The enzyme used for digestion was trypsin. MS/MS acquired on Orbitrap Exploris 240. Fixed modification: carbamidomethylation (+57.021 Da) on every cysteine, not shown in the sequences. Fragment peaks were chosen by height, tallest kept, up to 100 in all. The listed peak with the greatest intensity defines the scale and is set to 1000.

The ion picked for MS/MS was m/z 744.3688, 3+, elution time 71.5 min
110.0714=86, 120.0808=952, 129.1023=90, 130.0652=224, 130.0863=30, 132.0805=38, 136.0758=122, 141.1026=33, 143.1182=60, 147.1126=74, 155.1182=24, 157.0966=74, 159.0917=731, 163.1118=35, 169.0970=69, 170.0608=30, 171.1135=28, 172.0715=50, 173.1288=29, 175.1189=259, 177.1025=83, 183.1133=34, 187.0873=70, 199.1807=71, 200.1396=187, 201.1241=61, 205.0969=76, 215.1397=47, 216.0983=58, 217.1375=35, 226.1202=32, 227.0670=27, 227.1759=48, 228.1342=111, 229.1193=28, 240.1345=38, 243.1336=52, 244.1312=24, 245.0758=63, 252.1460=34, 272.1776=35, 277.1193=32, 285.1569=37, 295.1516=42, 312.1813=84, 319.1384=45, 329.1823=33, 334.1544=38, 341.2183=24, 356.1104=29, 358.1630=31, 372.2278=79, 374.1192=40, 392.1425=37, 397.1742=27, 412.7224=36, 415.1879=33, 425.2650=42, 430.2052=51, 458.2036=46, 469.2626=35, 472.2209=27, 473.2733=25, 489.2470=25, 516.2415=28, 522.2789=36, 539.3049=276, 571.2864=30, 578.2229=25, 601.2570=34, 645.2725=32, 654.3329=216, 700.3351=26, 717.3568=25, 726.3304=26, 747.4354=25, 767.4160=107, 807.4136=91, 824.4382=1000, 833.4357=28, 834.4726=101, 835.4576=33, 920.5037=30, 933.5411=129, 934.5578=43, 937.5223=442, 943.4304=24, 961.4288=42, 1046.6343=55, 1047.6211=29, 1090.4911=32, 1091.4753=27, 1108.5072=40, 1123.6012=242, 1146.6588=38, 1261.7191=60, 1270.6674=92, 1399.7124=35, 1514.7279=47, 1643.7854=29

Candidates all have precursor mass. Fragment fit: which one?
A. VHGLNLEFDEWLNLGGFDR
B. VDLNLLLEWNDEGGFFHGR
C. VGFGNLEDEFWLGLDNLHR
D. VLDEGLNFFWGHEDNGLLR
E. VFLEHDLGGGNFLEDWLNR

Final answer: C, VGFGNLEDEFWLGLDNLHR.

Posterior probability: 99%
Fragment ions:
110.0714	imm(H)
120.0808	imm(F)
129.1023	a2
143.1182	internal-LG-CO
157.0966	b2
159.0917	imm(W)
171.1135	internal-LG
172.0715	internal-GN
175.1189	y1
177.1025	internal-GF-CO
200.1396	internal-NL-CO
201.1241	internal-LD-CO
205.0969	internal-GF
215.1397	internal-LE-CO
227.0670	internal-ED-H2O
228.1342	internal-NL
229.1193	internal-LD
243.1336	internal-LE
245.0758	internal-ED
277.1193	internal-EF
285.1569	internal-GNL
295.1516	y2-NH3
312.1813	y2
319.1384	internal-FGN
334.1544	internal-FW
356.1104	internal-EDE-H2O
358.1630	internal-LED
374.1192	internal-EDE
392.1425	internal-DEF
412.7224	y7 2+
425.2650	y3
458.2036	b5-NH3
469.2626	y8 2+
522.2789	y4-NH3
539.3049	y4
571.2864	b6-NH3
578.2229	internal-DEFW
654.3329	y5
700.3351	b7-NH3
717.3568	b7
767.4160	y6
807.4136	y7-NH3
824.4382	y7
920.5037	y8-NH3
937.5223	y8
961.4288	b9
1090.4911	b10-H2O
1091.4753	b10-NH3
1123.6012	y9
1270.6674	y10
1399.7124	y11
1514.7279	y12
1643.7854	y13
Another precursor seems to contribute: LISQIVSSITASLR (2+), giving b2 227.1759, y7 747.4354, y8 834.4726, y9 933.5411, y12 1261.7191